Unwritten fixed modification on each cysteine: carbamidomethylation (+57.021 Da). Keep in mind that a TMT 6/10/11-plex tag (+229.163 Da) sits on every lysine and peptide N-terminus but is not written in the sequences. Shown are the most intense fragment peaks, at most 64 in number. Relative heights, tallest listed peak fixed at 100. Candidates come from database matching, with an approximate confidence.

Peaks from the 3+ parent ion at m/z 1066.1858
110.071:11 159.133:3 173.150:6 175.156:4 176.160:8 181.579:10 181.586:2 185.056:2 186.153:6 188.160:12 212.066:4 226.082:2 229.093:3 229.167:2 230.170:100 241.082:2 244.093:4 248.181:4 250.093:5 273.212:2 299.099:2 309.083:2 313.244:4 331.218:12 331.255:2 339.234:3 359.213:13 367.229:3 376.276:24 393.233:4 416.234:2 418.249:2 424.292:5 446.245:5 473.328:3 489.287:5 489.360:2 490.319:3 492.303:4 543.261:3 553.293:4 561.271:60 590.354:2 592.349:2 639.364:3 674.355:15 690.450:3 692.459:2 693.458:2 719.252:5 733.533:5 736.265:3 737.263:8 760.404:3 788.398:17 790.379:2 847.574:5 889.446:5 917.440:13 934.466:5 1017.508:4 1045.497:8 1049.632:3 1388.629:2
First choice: ESDINEQIDDTSNNDNNSDNKK (confident, 99%)
From protein: Lipase, putative (PF3D7_1427100, Q8ILJ3)
Species: Plasmodium falciparum
Order not fixed by the main ion series: I8-D10, T11-D15, S18-D19
Peaks accounted for:
- 230.170: cleaved tag
- 561.271: b3
- 376.276: y1
- 788.398: b5
- 674.355: b4
- 359.213: b1
- 917.440: b6
- 331.218: a1
- 1045.497: b7
- 446.245: b2
- 889.446: a6
- 424.292: y3++
- 847.574: y3
- 733.533: y2
- 244.093: int. NE
- 1017.508: a7
- 543.261: b3-H2O
- 639.364: y7++
- 760.404: a5
- 229.093: int. NN
- 1049.632: y5
- 418.249: a2
- 226.082: int. NE-H2O
- 1388.629: b10

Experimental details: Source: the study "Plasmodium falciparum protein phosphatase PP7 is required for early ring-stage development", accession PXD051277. Sample species: Plasmodium falciparum 3D7. Conditions of this sample: strain: 3D7 DiCre PP7-HA:loxP; material: schizonts (saponin-lysed parasite pellet); medium: RPMI 1640 with Albumax II in human erythrocytes; extract: SMOAC phosphopeptide enrichment, basic reversed-phase fractionation; tmt channels: vehicle (DMSO) vs rapamycin-induced PP7 disruption, 5 each; fraction: fraction 4. The digesting enzyme was trypsin. Acquisition: HCD on Orbitrap Eclipse.